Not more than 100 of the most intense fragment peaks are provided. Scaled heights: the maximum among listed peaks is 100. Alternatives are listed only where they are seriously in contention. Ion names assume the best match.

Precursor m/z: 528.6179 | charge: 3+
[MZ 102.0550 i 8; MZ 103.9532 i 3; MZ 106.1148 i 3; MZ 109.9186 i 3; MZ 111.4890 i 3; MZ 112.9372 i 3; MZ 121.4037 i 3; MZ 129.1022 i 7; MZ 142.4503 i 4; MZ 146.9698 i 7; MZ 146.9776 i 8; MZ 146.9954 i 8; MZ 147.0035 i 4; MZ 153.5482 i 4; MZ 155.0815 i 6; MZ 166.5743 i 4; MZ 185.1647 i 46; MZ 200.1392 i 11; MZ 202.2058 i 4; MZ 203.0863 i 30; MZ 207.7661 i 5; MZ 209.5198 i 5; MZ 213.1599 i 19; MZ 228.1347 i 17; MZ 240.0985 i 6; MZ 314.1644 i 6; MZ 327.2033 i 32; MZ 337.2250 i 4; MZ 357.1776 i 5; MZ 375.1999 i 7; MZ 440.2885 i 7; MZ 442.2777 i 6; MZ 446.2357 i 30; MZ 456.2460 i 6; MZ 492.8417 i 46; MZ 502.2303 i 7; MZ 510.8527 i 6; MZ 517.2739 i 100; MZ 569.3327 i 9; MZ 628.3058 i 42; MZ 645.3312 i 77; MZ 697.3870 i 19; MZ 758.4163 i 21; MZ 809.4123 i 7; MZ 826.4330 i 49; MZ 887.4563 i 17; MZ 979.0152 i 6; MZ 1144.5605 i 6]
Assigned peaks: {"y3 +NNK": 375.20, "y4 +A": 446.24, "y5 +A": 517.27, "y6 +Q": 645.33, "y7 +L": 758.42, "y8 +E": 887.46, "y10 +EQ": 1144.56, "b2 +VI": 213.16, "b3 +N": 327.20, "b4 +L": 440.29, "b5 +E": 569.33, "b6 +Q": 697.39, "b7 +E": 826.43, "y1-H2O": 129.10, "y6-NH3": 628.31, "b7-NH3": 809.41, "a2": 185.16, "int IN-CO": 200.14, "int IN": 228.13, "int NLE": 357.18, "E immonium": 102.06}
Best candidate: VINLEQELQAANNK, probability 0.99
Modifications: none
Share of listed intensity explained: 73%
Source protein: Uncharacterized protein (A0A913WWD4)
Protein positions: 2143-2156
Organism: Exaiptasia diaphana
Order not shown by the fragments: V1-I2, N12-K14

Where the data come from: Taxonomy: Exaiptasia diaphana. Sample details: material: whole anemones; extract: TiO2 phosphopeptide enrichment after high pH fractionation. Digestion was done with trypsin. Charge deconvolution was applied to those fragments whose charge was readable.